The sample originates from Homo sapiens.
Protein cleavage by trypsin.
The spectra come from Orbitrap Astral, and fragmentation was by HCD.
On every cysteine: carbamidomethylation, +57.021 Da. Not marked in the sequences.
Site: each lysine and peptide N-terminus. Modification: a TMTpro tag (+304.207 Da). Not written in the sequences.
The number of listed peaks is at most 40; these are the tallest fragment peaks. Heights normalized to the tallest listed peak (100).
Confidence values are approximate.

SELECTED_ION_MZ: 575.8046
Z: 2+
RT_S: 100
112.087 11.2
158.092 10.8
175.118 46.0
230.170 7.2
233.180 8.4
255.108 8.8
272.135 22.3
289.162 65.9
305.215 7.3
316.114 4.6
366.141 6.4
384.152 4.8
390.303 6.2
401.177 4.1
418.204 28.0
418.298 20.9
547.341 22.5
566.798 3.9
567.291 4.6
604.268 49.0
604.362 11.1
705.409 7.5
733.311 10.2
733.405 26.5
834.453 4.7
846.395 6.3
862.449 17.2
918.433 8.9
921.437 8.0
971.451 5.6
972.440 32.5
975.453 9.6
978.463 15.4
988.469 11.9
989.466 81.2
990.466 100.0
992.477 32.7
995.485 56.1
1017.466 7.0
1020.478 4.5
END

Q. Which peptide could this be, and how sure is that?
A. LEGEENR (secure)

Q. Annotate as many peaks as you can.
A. 112.087 Imm-R-NH3, 158.092 y1-NH3, 175.118 y1, 272.135 y2-NH3, 289.162 y2, 305.215 whole tag, 316.114 EGE internal, 390.303 a1, 401.177 y3-NH3, 418.204 y3, 418.298 b1, 547.341 b2, 566.798 parent-H2O^2, 567.291 parent-NH3^2, 604.268 y5, 604.362 b3, 705.409 a4, 733.311 y6, 733.405 b4, 834.453 a5, 862.449 b5